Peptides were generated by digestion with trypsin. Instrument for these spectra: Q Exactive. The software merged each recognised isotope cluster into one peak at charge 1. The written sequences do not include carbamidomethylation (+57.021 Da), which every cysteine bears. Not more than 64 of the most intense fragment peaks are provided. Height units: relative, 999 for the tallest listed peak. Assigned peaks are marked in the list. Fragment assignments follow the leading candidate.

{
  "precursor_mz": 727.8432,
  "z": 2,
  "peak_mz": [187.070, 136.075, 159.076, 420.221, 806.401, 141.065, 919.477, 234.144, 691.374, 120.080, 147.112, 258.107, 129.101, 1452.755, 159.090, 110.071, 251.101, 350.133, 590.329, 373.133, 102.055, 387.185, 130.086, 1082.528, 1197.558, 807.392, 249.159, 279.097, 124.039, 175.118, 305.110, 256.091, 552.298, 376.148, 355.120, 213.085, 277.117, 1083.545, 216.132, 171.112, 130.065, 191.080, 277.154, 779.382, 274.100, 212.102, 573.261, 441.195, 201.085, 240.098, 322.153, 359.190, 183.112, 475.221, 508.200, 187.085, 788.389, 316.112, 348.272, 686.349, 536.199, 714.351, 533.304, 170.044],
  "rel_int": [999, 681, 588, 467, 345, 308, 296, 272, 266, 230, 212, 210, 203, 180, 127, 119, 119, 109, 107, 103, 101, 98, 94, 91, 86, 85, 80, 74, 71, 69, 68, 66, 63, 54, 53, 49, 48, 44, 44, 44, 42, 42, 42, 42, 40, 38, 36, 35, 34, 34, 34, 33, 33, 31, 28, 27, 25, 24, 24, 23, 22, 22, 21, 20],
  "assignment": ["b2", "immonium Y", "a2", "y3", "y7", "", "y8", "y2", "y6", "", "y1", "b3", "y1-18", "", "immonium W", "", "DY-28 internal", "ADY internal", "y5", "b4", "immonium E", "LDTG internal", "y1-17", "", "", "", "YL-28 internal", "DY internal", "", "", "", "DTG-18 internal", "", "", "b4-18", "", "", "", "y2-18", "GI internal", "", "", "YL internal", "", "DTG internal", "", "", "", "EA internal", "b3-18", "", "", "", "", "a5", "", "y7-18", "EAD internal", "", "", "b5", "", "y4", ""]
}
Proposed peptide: GEADYLDTGIWSK
Probability: 0.99
Mods: none; Chemical formula: C65H95N15O23; Error: -0.5 ppm; Explained intensity: 75%; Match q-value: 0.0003; Order not fixed by the main ion series: G1-E2